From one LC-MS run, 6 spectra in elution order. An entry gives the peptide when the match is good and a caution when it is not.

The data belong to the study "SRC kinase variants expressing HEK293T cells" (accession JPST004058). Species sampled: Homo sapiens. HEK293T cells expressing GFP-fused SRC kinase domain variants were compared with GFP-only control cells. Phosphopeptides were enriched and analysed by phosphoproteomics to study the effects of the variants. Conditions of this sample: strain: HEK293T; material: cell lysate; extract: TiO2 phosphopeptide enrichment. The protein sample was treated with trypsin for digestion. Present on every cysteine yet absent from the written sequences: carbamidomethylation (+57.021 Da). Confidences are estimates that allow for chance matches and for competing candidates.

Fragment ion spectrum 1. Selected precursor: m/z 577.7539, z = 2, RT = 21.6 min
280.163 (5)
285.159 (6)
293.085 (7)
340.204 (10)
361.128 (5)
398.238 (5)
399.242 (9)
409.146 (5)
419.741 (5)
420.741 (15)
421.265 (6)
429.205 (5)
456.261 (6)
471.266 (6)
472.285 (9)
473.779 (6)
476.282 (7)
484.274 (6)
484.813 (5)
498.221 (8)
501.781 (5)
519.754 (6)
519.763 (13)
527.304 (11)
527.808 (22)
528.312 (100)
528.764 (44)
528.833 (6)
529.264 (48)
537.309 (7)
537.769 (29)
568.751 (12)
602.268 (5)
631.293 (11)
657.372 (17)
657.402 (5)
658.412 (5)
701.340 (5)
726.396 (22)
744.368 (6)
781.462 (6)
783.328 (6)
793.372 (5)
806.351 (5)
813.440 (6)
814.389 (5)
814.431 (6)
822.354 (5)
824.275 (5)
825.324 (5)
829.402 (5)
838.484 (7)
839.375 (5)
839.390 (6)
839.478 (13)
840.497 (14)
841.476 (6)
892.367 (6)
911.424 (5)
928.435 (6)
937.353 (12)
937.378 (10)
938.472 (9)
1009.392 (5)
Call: RSS(+79.97)LY(+79.97)GIAK (prob. 0.55) / RS(+79.97)SLY(+79.97)GIAK (prob. 0.35)
Taxon: Homo sapiens
Assigned peaks for the leading candidate: 528.76 precursor-H3PO4^2, 529.26 precursor-H3PO4^2 13C, 568.75 precursor-H2O^2, 631.29 y(5), 744.37 y(6), 824.28 b(6), 839.38 b(7)-H3PO4, 937.35 b(7)

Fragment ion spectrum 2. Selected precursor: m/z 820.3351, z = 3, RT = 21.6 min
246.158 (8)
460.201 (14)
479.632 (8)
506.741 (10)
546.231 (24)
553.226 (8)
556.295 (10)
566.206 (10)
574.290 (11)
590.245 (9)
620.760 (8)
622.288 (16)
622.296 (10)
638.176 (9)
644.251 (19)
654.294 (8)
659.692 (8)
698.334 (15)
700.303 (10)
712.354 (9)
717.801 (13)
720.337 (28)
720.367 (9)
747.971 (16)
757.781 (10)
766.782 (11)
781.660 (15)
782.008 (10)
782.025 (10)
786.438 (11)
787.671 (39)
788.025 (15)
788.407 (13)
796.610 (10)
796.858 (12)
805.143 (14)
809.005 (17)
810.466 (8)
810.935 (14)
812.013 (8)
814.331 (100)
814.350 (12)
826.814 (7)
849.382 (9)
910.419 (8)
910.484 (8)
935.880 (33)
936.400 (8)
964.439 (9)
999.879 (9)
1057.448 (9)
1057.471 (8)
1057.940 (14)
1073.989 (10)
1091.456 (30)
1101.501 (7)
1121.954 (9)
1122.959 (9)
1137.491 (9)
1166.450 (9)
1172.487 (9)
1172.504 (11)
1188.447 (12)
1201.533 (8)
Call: unidentified

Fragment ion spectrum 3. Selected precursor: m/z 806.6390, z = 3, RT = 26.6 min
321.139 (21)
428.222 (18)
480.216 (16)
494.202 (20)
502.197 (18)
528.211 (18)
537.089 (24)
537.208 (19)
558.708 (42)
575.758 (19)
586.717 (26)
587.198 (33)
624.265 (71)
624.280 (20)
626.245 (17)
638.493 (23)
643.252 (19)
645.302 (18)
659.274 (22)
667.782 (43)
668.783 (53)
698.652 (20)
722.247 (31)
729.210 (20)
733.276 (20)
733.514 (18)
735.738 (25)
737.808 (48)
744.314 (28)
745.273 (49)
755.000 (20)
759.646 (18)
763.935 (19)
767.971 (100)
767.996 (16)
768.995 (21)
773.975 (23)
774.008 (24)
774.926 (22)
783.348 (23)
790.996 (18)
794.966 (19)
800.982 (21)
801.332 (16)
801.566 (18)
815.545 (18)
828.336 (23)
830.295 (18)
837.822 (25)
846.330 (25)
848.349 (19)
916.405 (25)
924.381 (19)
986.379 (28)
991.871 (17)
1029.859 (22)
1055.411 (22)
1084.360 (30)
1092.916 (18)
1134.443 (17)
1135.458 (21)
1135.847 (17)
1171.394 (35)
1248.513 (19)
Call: RDDIEDGDSMISS(+79.97)ATS(+79.97)DTGSAK (prob. 0.20) / RDDIEDGDSMISS(+79.97)ATSDT(+79.97)GSAK (prob. 0.20) / RDDIEDGDSMISS(+79.97)ATSDTGS(+79.97)AK (prob. 0.20) / RDDIEDGDSMISSAT(+79.97)S(+79.97)DTGSAK (prob. 0.10) / none of these (prob. 0.30)
Assigned peaks for the leading candidate: 502.20 b(9)^2, 537.21 y(11)-H3PO4^2, 558.71 b(10)-H2O^2, 624.27 b(11)^2, 659.27 b(12)-NH3^2, 667.78 b(12)^2, 737.81 b(14)-H3PO4^2, 744.31 b(6), 745.27 y(7), 773.98 precursor-H3PO4^3, 801.33 b(7), 846.33 y(8), 986.38 b(9)-NH3, 1084.36 y(10), 1134.44 b(10), 1171.39 y(11)

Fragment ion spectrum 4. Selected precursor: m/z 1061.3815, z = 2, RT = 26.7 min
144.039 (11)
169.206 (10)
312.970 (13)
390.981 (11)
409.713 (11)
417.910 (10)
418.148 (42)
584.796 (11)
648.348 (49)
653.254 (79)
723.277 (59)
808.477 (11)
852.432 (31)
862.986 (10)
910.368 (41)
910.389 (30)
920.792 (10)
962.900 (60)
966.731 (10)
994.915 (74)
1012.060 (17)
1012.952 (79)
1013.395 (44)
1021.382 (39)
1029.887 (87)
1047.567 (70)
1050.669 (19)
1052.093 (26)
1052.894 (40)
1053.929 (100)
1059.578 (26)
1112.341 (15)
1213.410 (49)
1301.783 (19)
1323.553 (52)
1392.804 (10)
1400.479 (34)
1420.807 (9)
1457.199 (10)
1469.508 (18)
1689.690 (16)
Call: Y(+79.97)TIGHAWTTDY(+79.97)GCSDSK (prob. 0.80) / YT(+79.97)IGHAWTTDY(+79.97)GCSDSK (prob. 0.10)
Taxon: Homo sapiens
Assigned peaks for the leading candidate: 653.25 y(6), 723.28 b(6), 1052.89 precursor-NH3^2, 1112.34 y(9), 1213.41 y(10), 1469.51 b(11)

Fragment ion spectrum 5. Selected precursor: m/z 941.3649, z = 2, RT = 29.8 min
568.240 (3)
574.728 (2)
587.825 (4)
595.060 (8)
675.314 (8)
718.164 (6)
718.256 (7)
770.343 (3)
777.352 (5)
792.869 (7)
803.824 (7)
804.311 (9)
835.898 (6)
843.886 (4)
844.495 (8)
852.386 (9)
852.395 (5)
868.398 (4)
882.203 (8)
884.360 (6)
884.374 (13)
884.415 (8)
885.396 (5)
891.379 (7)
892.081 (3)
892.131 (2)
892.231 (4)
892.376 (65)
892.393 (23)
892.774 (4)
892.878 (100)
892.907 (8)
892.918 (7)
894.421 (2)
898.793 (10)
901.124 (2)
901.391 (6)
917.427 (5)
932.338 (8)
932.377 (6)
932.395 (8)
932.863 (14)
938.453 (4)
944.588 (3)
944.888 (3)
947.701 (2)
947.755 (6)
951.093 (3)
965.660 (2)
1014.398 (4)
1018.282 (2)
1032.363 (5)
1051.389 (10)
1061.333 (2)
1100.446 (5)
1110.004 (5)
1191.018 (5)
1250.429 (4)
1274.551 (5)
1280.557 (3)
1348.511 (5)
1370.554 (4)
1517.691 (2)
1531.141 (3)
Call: FESSYRNS(+79.97)LDS(+79.97)FGGR (prob. 0.75) / FESSY(+79.97)RNSLDS(+79.97)FGGR (prob. 0.05) / none of these (prob. 0.20)
Assigned peaks for the leading candidate: 718.26 y(6), 770.34 b(6), 884.37 b(7), 892.38 precursor-H3PO4^2, 892.88 precursor-H3PO4^2 13C, 932.86 precursor-NH3^2, 1014.40 y(9)-H3PO4, 1051.39 b(8), 1348.51 b(11)-H3PO4

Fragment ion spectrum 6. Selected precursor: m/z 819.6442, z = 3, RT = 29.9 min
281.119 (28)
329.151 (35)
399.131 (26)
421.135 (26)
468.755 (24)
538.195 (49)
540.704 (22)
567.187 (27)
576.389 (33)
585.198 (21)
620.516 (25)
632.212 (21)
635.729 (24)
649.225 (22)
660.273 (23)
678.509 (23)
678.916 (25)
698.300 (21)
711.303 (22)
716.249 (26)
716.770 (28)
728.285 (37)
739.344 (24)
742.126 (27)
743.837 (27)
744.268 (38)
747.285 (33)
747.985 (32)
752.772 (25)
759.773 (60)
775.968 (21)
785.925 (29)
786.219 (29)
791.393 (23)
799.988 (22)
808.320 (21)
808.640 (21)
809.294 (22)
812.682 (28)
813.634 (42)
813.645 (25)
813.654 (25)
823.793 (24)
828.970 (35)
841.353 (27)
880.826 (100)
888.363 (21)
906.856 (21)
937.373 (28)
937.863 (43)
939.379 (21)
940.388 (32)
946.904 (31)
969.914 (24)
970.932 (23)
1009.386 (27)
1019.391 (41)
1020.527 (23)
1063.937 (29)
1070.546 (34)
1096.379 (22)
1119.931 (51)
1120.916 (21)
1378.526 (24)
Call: SMDSYLNQSYGMDNHS(+79.97)GGGGGSR (prob. 0.40) / SMDSYLNQSY(+79.97)GMDNHSGGGGGSR (prob. 0.40) / none of these (prob. 0.20)
Taxon: Homo sapiens
Assigned peaks for the leading candidate: 421.14 b(4), 540.70 y(11)^2, 716.25 y(14)^2, 759.77 y(15)^2, 813.65 precursor-H2O^3, 823.79 y(16)^2, 880.83 y(17)^2, 888.36 y(18)-H3PO4^2, 906.86 b(16)-H3PO4^2, 937.37 y(18)^2, 939.38 b(8), 969.91 y(19)-H3PO4^2, 1009.39 b(9)-NH3, 1119.93 y(21)^2